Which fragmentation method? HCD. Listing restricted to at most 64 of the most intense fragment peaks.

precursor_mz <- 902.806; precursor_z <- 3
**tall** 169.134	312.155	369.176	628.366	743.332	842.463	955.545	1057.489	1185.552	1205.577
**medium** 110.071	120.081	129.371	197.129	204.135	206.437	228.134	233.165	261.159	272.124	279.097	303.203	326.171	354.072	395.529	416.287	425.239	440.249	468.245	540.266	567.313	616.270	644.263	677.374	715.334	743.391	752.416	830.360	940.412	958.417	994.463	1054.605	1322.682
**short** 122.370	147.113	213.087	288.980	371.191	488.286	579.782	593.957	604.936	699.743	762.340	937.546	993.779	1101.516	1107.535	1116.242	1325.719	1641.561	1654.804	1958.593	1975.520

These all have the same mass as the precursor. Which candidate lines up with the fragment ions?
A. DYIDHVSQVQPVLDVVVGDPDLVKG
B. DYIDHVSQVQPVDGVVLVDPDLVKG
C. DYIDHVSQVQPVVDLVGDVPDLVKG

Choice B, DYIDHVSQVQPVDGVVLVDPDLVKG. The b and y ions that match come to 13 for A, 16 for B and 13 for C.

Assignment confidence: 0.99
Marked peaks: y6 = 628.366; b10 = 1185.552; b9 = 1057.489; internal-PVDG = 369.176; b6 = 743.332; internal-PV-CO = 169.134; internal-PVD = 312.155; y8 = 842.463; y9 = 955.545; b8-H2O = 940.412; y7 = 743.391; b5 = 644.263; y10 = 1054.605; b8 = 958.417; y2 = 204.135; y3 = 303.203; internal-PVDGV = 468.245; b7 = 830.360; internal-LVDP = 425.239; internal-QV = 228.134; a5 = 616.270; y4 = 416.287; y15-H2O++ = 752.416; internal-VDG = 272.124; b2 = 279.097; internal-PV = 197.129; internal-PDL = 326.171; imm(H) = 110.071; internal-PVDGVV = 567.313; y9-H2O = 937.546; y13 = 1325.719; internal-DP = 213.087; internal-VDGV = 371.191